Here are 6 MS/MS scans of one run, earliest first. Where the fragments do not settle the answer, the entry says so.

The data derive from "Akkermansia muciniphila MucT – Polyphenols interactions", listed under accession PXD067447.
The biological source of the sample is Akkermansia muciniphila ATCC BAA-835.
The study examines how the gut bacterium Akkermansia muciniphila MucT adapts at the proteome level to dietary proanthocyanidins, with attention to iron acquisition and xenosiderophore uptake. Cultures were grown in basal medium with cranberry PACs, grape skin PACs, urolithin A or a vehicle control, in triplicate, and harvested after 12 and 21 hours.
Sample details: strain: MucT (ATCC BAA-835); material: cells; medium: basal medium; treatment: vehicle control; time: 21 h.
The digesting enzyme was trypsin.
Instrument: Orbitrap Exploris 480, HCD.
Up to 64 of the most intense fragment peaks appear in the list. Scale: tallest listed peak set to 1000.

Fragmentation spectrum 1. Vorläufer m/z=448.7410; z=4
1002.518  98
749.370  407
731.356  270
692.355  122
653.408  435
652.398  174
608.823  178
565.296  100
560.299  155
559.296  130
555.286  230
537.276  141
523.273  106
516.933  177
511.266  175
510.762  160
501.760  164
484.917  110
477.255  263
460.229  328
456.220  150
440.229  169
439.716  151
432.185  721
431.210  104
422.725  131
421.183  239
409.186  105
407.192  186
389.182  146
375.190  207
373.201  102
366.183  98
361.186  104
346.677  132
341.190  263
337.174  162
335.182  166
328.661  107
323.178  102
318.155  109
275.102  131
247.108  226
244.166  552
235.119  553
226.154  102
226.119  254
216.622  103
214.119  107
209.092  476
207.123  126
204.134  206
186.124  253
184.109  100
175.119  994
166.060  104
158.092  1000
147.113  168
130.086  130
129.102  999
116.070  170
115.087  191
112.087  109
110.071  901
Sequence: N(-17.03)KPHVNVGTIGHVDHGK
Estimated confidence: very low, 35%
Labelled peaks:
1002.518  98 = y10-H2O
749.370  407 = y7
731.356  270 = y7-H2O
692.355  122 = y6
653.408  435 = unassigned
652.398  174 = unassigned
608.823  178 = unassigned
565.296  100 = unassigned
560.299  155 = y11(2+)
559.296  130 = b5
555.286  230 = y5
537.276  141 = y5-H2O
523.273  106 = unassigned
516.933  177 = unassigned
511.266  175 = y10(2+)+i
510.762  160 = y10(2+)
501.760  164 = y10-H2O(2+)
484.917  110 = unassigned
477.255  263 = unassigned
460.229  328 = b4
456.220  150 = y4
440.229  169 = unassigned
439.716  151 = unassigned
432.185  721 = unassigned
431.210  104 = unassigned
422.725  131 = y8-H2O(2+)
421.183  239 = unassigned
409.186  105 = unassigned
407.192  186 = unassigned
389.182  146 = unassigned
375.190  207 = y7(2+)
373.201  102 = unassigned
366.183  98 = y7-H2O(2+)
361.186  104 = unassigned
346.677  132 = y6(2+)
341.190  263 = y3
337.174  162 = b6(2+)
335.182  166 = unassigned
328.661  107 = b6-NH3(2+)
323.178  102 = unassigned
318.155  109 = unassigned
275.102  131 = unassigned
247.108  226 = unassigned
244.166  552 = unassigned
235.119  553 = unassigned
226.154  102 = unassigned
226.119  254 = b2
216.622  103 = unassigned
214.119  107 = unassigned
209.092  476 = b2-NH3
207.123  126 = unassigned
204.134  206 = y2
186.124  253 = y2-H2O
184.109  100 = unassigned
175.119  994 = unassigned
166.060  104 = unassigned
158.092  1000 = unassigned
147.113  168 = y1
130.086  130 = y1-NH3
129.102  999 = y1-H2O
116.070  170 = unassigned
115.087  191 = unassigned
112.087  109 = unassigned
110.071  901 = immonium H

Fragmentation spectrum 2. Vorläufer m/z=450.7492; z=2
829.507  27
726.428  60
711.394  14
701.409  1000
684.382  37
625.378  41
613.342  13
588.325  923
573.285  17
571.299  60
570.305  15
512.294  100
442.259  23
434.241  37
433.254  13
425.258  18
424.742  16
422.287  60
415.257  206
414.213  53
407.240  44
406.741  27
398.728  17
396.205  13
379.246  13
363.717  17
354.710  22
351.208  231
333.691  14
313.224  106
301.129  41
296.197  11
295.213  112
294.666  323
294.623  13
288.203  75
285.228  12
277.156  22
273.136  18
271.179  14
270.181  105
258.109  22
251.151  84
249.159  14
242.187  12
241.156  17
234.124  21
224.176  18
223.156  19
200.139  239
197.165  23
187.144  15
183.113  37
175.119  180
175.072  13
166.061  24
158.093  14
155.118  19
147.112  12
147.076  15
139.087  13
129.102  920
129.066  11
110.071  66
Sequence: SSTISHLR
Estimated confidence: high, 90%
Molecular formula: C37H65N13O13
Mass error: +1.5 ppm
Taxon: Akkermansia muciniphila
Residues the ladder does not order: none
Labelled peaks:
829.507  27 = unassigned
726.428  60 = y6
711.394  14 = unassigned
701.409  1000 = unassigned
684.382  37 = unassigned
625.378  41 = y5
613.342  13 = unassigned
588.325  923 = unassigned
573.285  17 = unassigned
571.299  60 = unassigned
570.305  15 = unassigned
512.294  100 = y4
442.259  23 = unassigned
434.241  37 = unassigned
433.254  13 = unassigned
425.258  18 = y3
424.742  16 = unassigned
422.287  60 = unassigned
415.257  206 = unassigned
414.213  53 = unassigned
407.240  44 = unassigned
406.741  27 = unassigned
398.728  17 = unassigned
396.205  13 = unassigned
379.246  13 = unassigned
363.717  17 = y6(2+)
354.710  22 = y6-H2O(2+)
351.208  231 = unassigned
333.691  14 = unassigned
313.224  106 = unassigned
301.129  41 = unassigned
296.197  11 = unassigned
295.213  112 = unassigned
294.666  323 = unassigned
294.623  13 = unassigned
288.203  75 = y2
285.228  12 = unassigned
277.156  22 = unassigned
273.136  18 = unassigned
271.179  14 = y2-NH3
270.181  105 = unassigned
258.109  22 = b3-H2O
251.151  84 = unassigned
249.159  14 = unassigned
242.187  12 = unassigned
241.156  17 = unassigned
234.124  21 = unassigned
224.176  18 = unassigned
223.156  19 = unassigned
200.139  239 = unassigned
197.165  23 = unassigned
187.144  15 = unassigned
183.113  37 = unassigned
175.119  180 = y1
175.072  13 = b2
166.061  24 = unassigned
158.093  14 = y1-NH3
155.118  19 = unassigned
147.112  12 = unassigned
147.076  15 = a2
139.087  13 = unassigned
129.102  920 = unassigned
129.066  11 = unassigned
110.071  66 = immonium H

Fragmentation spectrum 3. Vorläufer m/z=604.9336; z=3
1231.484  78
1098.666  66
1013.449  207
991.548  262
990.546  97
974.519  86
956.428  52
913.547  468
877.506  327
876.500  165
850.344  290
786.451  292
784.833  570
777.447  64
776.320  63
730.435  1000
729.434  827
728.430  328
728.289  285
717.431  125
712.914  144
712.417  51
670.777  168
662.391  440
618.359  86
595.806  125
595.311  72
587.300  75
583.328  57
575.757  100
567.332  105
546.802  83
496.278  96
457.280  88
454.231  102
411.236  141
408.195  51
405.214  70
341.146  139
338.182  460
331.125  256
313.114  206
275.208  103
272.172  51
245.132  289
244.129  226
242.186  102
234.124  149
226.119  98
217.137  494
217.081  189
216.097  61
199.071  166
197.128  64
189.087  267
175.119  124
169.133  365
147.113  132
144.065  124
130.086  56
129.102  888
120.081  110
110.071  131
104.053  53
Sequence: IMIDCSHGNSC(+71.04)KDYR
Estimated confidence: moderate, 70%
Labelled peaks:
1231.484  78 = unassigned
1098.666  66 = unassigned
1013.449  207 = y8
991.548  262 = unassigned
990.546  97 = unassigned
974.519  86 = unassigned
956.428  52 = y7
913.547  468 = unassigned
877.506  327 = unassigned
876.500  165 = unassigned
850.344  290 = unassigned
786.451  292 = unassigned
784.833  570 = y13(2+)
777.447  64 = unassigned
776.320  63 = y13-NH3(2+)
730.435  1000 = unassigned
729.434  827 = unassigned
728.430  328 = unassigned
728.289  285 = y12(2+)
717.431  125 = unassigned
712.914  144 = unassigned
712.417  51 = unassigned
670.777  168 = y11(2+)
662.391  440 = unassigned
618.359  86 = unassigned
595.806  125 = unassigned
595.311  72 = unassigned
587.300  75 = unassigned
583.328  57 = unassigned
575.757  100 = y9(2+)
567.332  105 = unassigned
546.802  83 = unassigned
496.278  96 = unassigned
457.280  88 = unassigned
454.231  102 = unassigned
411.236  141 = unassigned
408.195  51 = unassigned
405.214  70 = unassigned
341.146  139 = unassigned
338.182  460 = y2
331.125  256 = unassigned
313.114  206 = unassigned
275.208  103 = unassigned
272.172  51 = unassigned
245.132  289 = b2
244.129  226 = unassigned
242.186  102 = unassigned
234.124  149 = unassigned
226.119  98 = unassigned
217.137  494 = a2
217.081  189 = unassigned
216.097  61 = unassigned
199.071  166 = unassigned
197.128  64 = unassigned
189.087  267 = unassigned
175.119  124 = y1
169.133  365 = unassigned
147.113  132 = unassigned
144.065  124 = unassigned
130.086  56 = unassigned
129.102  888 = unassigned
120.081  110 = unassigned
110.071  131 = immonium H
104.053  53 = immonium M

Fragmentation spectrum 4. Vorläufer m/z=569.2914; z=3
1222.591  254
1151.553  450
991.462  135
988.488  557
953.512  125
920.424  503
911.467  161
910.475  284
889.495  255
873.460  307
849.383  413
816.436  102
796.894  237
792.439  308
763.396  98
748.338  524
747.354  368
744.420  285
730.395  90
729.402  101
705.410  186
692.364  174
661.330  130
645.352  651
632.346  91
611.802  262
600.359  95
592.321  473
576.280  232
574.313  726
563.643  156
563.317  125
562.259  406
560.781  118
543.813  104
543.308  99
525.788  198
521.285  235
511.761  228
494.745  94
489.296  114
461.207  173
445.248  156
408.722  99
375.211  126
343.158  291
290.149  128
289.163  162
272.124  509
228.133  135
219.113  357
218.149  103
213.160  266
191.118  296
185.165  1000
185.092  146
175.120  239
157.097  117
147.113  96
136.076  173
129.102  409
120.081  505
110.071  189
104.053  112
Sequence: IVGDVAYDEVAPKC(+71.04)R
Estimated confidence: moderate, 75%
Labelled peaks:
1222.591  254 = y10
1151.553  450 = y9
991.462  135 = unassigned
988.488  557 = y8
953.512  125 = unassigned
920.424  503 = unassigned
911.467  161 = unassigned
910.475  284 = unassigned
889.495  255 = unassigned
873.460  307 = y7
849.383  413 = unassigned
816.436  102 = unassigned
796.894  237 = y14(2+)
792.439  308 = unassigned
763.396  98 = unassigned
748.338  524 = unassigned
747.354  368 = y13(2+)
744.420  285 = y6
730.395  90 = unassigned
729.402  101 = unassigned
705.410  186 = unassigned
692.364  174 = unassigned
661.330  130 = y11(2+)
645.352  651 = y5
632.346  91 = unassigned
611.802  262 = y10(2+)
600.359  95 = unassigned
592.321  473 = unassigned
576.280  232 = y9(2+)
574.313  726 = y4
563.643  156 = unassigned
563.317  125 = unassigned
562.259  406 = unassigned
560.781  118 = unassigned
543.813  104 = unassigned
543.308  99 = unassigned
525.788  198 = unassigned
521.285  235 = unassigned
511.761  228 = unassigned
494.745  94 = y8(2+)
489.296  114 = unassigned
461.207  173 = unassigned
445.248  156 = unassigned
408.722  99 = unassigned
375.211  126 = unassigned
343.158  291 = unassigned
290.149  128 = unassigned
289.163  162 = unassigned
272.124  509 = int. VGD
228.133  135 = unassigned
219.113  357 = unassigned
218.149  103 = unassigned
213.160  266 = b2
191.118  296 = unassigned
185.165  1000 = a2
185.092  146 = unassigned
175.120  239 = y1
157.097  117 = unassigned
147.113  96 = unassigned
136.076  173 = immonium Y
129.102  409 = unassigned
120.081  505 = unassigned
110.071  189 = unassigned
104.053  112 = unassigned

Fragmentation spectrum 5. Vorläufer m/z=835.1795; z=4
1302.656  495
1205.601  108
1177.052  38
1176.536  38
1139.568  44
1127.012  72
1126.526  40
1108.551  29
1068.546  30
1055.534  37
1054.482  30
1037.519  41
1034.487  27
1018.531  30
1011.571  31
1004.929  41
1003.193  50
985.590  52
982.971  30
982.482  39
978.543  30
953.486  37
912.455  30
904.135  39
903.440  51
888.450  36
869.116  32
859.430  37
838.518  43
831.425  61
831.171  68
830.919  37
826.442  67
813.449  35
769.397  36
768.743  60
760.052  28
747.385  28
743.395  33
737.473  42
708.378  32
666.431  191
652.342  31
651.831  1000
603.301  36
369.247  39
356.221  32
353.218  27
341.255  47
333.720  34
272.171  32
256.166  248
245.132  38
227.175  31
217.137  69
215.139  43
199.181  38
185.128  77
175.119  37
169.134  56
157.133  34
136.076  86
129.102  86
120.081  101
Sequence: LMFGSDSAPHPIHAKEACGCAAGVFTAPIALPR as its M+2 isotope
Estimated confidence: high, 90%
Molecular formula: C148H231N41O41S3
Taxon: Akkermansia muciniphila
Residues the ladder does not order: L1-M2, F3-G23, P28-L31
Labelled peaks:
1302.656  495 = unassigned
1205.601  108 = unassigned
1177.052  38 = unassigned
1176.536  38 = unassigned
1139.568  44 = unassigned
1127.012  72 = unassigned
1126.526  40 = b23(2+)
1108.551  29 = unassigned
1068.546  30 = unassigned
1055.534  37 = unassigned
1054.482  30 = unassigned
1037.519  41 = unassigned
1034.487  27 = unassigned
1018.531  30 = unassigned
1011.571  31 = unassigned
1004.929  41 = unassigned
1003.193  50 = unassigned
985.590  52 = y9
982.971  30 = unassigned
982.482  39 = unassigned
978.543  30 = unassigned
953.486  37 = unassigned
912.455  30 = unassigned
904.135  39 = unassigned
903.440  51 = unassigned
888.450  36 = unassigned
869.116  32 = unassigned
859.430  37 = unassigned
838.518  43 = y8
831.425  61 = unassigned
831.171  68 = unassigned
830.919  37 = unassigned
826.442  67 = unassigned
813.449  35 = unassigned
769.397  36 = unassigned
768.743  60 = unassigned
760.052  28 = unassigned
747.385  28 = unassigned
743.395  33 = unassigned
737.473  42 = y7
708.378  32 = unassigned
666.431  191 = y6
652.342  31 = unassigned
651.831  1000 = unassigned
603.301  36 = unassigned
369.247  39 = unassigned
356.221  32 = unassigned
353.218  27 = unassigned
341.255  47 = unassigned
333.720  34 = y6(2+)
272.171  32 = y2
256.166  248 = unassigned
245.132  38 = b2
227.175  31 = unassigned
217.137  69 = a2
215.139  43 = unassigned
199.181  38 = unassigned
185.128  77 = unassigned
175.119  37 = y1
169.134  56 = unassigned
157.133  34 = unassigned
136.076  86 = unassigned
129.102  86 = unassigned
120.081  101 = immonium F

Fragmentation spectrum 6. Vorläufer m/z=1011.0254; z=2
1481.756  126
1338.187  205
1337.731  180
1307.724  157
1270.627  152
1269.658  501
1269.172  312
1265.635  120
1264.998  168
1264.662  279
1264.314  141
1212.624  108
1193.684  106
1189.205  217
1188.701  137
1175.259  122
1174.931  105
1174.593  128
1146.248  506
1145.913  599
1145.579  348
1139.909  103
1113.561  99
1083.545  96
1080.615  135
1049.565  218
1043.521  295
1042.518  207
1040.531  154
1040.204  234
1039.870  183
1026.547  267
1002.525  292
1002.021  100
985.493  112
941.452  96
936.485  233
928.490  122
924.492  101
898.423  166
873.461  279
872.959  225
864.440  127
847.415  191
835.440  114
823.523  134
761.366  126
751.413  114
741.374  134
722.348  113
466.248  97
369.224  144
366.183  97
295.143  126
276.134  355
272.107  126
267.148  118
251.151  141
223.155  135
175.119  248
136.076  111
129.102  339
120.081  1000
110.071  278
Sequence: YIGGEGHNLQEHSIVLVR
Estimated confidence: high, 85%
Molecular formula: C89H141N27O27
Mass error: -6.3 ppm
Taxon: Akkermansia muciniphila
Residues the ladder does not order: Y1-I2, G3-E5, G6-H7, Q10-E11, H12-V17
Labelled peaks:
1481.756  126 = unassigned
1338.187  205 = unassigned
1337.731  180 = unassigned
1307.724  157 = y11
1270.627  152 = unassigned
1269.658  501 = unassigned
1269.172  312 = unassigned
1265.635  120 = unassigned
1264.998  168 = unassigned
1264.662  279 = unassigned
1264.314  141 = unassigned
1212.624  108 = unassigned
1193.684  106 = y10
1189.205  217 = unassigned
1188.701  137 = unassigned
1175.259  122 = unassigned
1174.931  105 = unassigned
1174.593  128 = unassigned
1146.248  506 = unassigned
1145.913  599 = unassigned
1145.579  348 = unassigned
1139.909  103 = unassigned
1113.561  99 = unassigned
1083.545  96 = unassigned
1080.615  135 = y9
1049.565  218 = unassigned
1043.521  295 = unassigned
1042.518  207 = unassigned
1040.531  154 = unassigned
1040.204  234 = unassigned
1039.870  183 = unassigned
1026.547  267 = unassigned
1002.525  292 = prec-NH3(2+)
1002.021  100 = prec-H2O(2+)
985.493  112 = unassigned
941.452  96 = b9
936.485  233 = unassigned
928.490  122 = unassigned
924.492  101 = unassigned
898.423  166 = unassigned
873.461  279 = y16(2+)+i
872.959  225 = y16(2+)
864.440  127 = y16-NH3(2+)
847.415  191 = unassigned
835.440  114 = y15-H2O(2+)
823.523  134 = y7
761.366  126 = unassigned
751.413  114 = y13(2+)
741.374  134 = unassigned
722.348  113 = unassigned
466.248  97 = unassigned
369.224  144 = unassigned
366.183  97 = unassigned
295.143  126 = unassigned
276.134  355 = unassigned
272.107  126 = unassigned
267.148  118 = unassigned
251.151  141 = unassigned
223.155  135 = unassigned
175.119  248 = y1
136.076  111 = immonium Y
129.102  339 = unassigned
120.081  1000 = unassigned
110.071  278 = immonium H